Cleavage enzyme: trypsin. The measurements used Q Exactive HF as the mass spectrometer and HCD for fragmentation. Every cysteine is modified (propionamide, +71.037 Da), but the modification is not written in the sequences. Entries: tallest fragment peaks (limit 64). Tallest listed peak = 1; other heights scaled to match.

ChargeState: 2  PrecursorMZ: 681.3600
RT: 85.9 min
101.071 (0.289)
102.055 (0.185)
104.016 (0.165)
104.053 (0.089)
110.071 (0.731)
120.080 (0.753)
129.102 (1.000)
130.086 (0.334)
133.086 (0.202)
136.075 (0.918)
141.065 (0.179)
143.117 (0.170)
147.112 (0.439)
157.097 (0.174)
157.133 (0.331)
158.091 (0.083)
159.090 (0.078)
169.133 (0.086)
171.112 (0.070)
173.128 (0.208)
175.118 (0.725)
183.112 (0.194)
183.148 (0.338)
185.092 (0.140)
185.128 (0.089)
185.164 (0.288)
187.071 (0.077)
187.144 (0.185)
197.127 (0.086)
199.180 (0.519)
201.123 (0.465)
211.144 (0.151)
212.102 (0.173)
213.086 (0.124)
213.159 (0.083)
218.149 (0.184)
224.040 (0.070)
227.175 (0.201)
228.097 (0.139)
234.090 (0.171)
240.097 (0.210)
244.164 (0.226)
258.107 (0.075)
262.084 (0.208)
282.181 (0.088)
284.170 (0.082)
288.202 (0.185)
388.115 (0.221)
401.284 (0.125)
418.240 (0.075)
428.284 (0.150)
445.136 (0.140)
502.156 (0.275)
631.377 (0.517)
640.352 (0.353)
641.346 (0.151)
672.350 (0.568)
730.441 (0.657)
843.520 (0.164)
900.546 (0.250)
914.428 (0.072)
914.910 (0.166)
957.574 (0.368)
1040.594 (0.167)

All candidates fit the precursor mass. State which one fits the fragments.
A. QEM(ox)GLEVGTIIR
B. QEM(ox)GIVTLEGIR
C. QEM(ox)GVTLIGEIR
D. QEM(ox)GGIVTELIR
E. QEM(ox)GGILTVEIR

Select D (QEM(ox)GGIVTELIR). Matches among the b and y ions: 6 for A, 5 for B, 5 for C, 9 for D and 7 for E.

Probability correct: 99%
Assignments: 175.12 -> y1 +R | 288.20 -> y2 +I | 401.28 -> y3 +L | 631.38 -> y5 +TE | 730.44 -> y6 +V | 843.52 -> y7 +I | 900.55 -> y8 +G | 957.57 -> y9 +G | 258.11 -> b2 +QE | 158.09 -> y1-NH3 | 240.10 -> b2-H2O | 388.12 -> b3-NH3 | 445.14 -> b4-NH3 | 502.16 -> b5-NH3 | 101.07 -> a1 | 672.35 -> parent-H2O²⁺ | 262.08 -> internal M(ox)GG | 102.06 -> imm. E | 104.05 -> imm. M